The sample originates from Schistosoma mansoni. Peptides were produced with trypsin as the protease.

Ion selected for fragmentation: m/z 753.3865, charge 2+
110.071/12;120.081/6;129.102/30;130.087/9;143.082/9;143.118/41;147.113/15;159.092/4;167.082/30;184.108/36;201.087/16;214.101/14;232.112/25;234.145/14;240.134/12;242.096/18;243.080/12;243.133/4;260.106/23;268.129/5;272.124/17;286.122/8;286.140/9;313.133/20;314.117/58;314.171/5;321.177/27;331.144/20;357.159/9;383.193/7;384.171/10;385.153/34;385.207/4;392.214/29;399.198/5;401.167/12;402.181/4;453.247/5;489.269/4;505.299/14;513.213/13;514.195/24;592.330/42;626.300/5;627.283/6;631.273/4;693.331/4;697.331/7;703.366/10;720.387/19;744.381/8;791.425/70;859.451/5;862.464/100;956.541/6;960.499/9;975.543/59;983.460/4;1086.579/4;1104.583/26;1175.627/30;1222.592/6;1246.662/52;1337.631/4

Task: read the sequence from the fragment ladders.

A precursor at m/z 753.3865 with charge 2+ means a neutral mass of 1504.758 Da.

Take water plus a proton (19.018) as the start and read the y series from the C-terminus:
y1 147.113: +128.095 = K
y2 234.145: +87.032 = S
y3 321.177: +87.032 = S
y4 392.214: +71.037 = A
y5 505.299: +113.085 = L/I
y6 592.330: +87.031 = S
y7 720.387: +128.057 = Q
y8 791.425: +71.038 = A
y9 862.464: +71.039 = A
y10 975.543: +113.079 = L/I
y11 1104.583: +129.040 = E
y12 1175.627: +71.044 = A
y13 1246.662: +71.035 = A
Delta mass, final y ion to intact peptide (MH+): 259.10 = a gap, perhaps C(+57.02) + V, or M + Q

b ions, from the N-terminus, starting at a proton (1.007):
b2 260.106: +259.099 = a gap, perhaps C(+57.02) + V, or M + Q
b3 331.144: +71.038 = A
b4 402.181: +71.037 = A

Result: <259.099>AAELAAQSLASSK, incomplete where a mass is shown. Each L may be isoleucine.

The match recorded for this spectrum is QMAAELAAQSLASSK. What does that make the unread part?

- QM: calculated 259.099, observed 259.099
The peptide's calculated mass is 1504.756 Da.

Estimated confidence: 99%
Interpreted peaks: 129.102 -> y1-18, 130.087 -> y1-17, 143.082 -> int. AA, 147.113 -> y1, 201.087 -> int. AE, 232.112 -> a2, 234.145 -> y2, 242.096 -> b2-18, 243.080 -> b2-17, 243.133 -> int. EL, 260.106 -> b2, 272.124 -> int. AAE, 313.133 -> b3-18, 314.117 -> b3-17, 314.171 -> int. AEL, 321.177 -> y3, 331.144 -> b3, 384.171 -> b4-18, 385.153 -> b4-17, 385.207 -> int. AAEL, 392.214 -> y4, 402.181 -> b4, 505.299 -> y5, 513.213 -> b5-18, 514.195 -> b5-17, 592.330 -> y6, 626.300 -> b6-18, 627.283 -> b6-17, 697.331 -> b7-18, 703.366 -> y7-17, 720.387 -> y7, 744.381 -> parent-18^2, 791.425 -> y8, 862.464 -> y9, 975.543 -> y10, 983.460 -> b10-18, 1086.579 -> y11-18, 1104.583 -> y11, 1175.627 -> y12, 1246.662 -> y13